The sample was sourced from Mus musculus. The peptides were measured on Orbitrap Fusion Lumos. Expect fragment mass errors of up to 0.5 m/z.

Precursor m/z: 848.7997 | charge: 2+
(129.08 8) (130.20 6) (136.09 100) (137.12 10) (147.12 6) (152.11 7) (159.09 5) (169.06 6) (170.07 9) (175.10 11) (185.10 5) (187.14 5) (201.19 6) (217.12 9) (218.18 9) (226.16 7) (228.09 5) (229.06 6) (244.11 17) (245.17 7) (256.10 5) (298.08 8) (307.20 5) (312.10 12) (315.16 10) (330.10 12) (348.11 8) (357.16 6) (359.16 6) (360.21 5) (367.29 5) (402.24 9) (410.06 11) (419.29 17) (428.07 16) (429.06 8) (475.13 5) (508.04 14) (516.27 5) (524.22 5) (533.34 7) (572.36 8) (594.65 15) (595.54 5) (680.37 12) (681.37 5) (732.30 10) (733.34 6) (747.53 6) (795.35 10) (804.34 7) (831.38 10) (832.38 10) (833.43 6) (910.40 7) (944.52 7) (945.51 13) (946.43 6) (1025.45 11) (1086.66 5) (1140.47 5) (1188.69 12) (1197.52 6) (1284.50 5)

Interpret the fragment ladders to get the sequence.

The precursor is at m/z 848.7997, its charge is 2+, and its neutral mass is 1695.585 Da.

Beginning at water plus a proton (19.018), read the y ions from the C-terminus:
y1 175.10: +156.08 = R
y3 419.29: +244.19 = a gap (could be D + E, or F + P, or L/I + M, or M(+15.99) + P, in either order)
y4 533.34: +114.05 = N
y5 680.37: +147.03 = F
y6 795.35: +114.98 = D
y7 910.40: +115.05 = D
y8 1025.45: +115.05 = D
y9 1140.47: +115.02 = D
y10 1197.52: +57.05 = G
y11 1284.50: +86.98 = S
Gap from the last y ion to MH+: 412.09 = a stretch of undetermined residues

These singly charged ions give only part of the sequence: <gap 412.09>SGDDDDFN<gap 244.19>R.

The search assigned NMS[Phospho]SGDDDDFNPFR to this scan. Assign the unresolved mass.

412.09 = NMS[Phospho] (calculated 412.082)
244.19 = PF (calculated 244.121)
The whole peptide comes to 1695.587 Da, against 1695.585 measured.

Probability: 0.90
Close rivals: NMSS[Phospho]GDDDDFNPFR [0.10]
Identified fragments for the first candidate: 419.29 (y3); 680.37 (y5); 1025.45 (y8); 175.10 (y1); 315.16 (b3-H3PO4); 795.35 (y6); 402.24 (b4-H3PO4 or y3-NH3); 218.18 (a2); 533.34 (y4); 804.34 (b8-H3PO4); 910.40 (y7); 1197.52 (y10); 229.06 (b2-NH3); 1284.50 (y11); 228.09 (b2-H2O); 1140.47 (y9); 516.27 (y4-NH3); 681.37 (y5 isotope)